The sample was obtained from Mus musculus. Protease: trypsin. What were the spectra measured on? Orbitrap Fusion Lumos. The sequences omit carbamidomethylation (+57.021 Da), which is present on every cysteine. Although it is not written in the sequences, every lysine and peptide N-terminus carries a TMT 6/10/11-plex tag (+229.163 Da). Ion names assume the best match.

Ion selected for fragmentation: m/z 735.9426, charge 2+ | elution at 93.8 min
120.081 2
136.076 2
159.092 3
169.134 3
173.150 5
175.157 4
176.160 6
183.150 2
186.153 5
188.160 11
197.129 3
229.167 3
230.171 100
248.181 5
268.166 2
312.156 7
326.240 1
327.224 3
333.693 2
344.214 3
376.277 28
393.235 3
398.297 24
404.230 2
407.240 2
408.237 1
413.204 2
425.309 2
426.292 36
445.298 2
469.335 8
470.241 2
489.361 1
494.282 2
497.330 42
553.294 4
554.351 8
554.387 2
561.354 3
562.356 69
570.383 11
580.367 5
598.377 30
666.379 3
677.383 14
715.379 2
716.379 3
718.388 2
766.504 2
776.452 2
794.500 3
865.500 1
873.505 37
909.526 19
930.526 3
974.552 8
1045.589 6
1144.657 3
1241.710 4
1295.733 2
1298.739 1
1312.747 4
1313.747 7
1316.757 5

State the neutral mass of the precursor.
Neutral mass = 2 × (m/z − 1.00728) = 1469.871 Da.

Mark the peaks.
{"y1 +K": 376.277, "y2 +W": 562.356, "y3 +D": 677.383, "y4 +V": 776.452, "y5 +P": 873.505, "y6 +T": 974.552, "y7 +A": 1045.589, "y8 +V": 1144.657, "b1 +P": 327.224, "b2 +V": 426.292, "b3 +A": 497.330, "b4 +T": 598.377, "b6 +PV": 794.500, "b7 +D": 909.526, "b4-H2O": 580.367, "a2": 398.297, "a3": 469.335, "a4": 570.383, "a6": 766.504, "internal PV-CO": 169.134, "internal PV": 197.129, "internal PVD": 312.156, "internal TPVD": 413.204, "imm(W)": 159.092, "whole tag": 230.171}

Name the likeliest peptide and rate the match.
PVATPVDWK
How sure: firm
Alternative assignments: none in contention

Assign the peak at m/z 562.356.
Peak m/z 562.356 -> y2: the last 2 residues (WK), charge 1+.

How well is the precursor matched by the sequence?
Theoretical m/z 735.9397; mass error +4.0 ppm.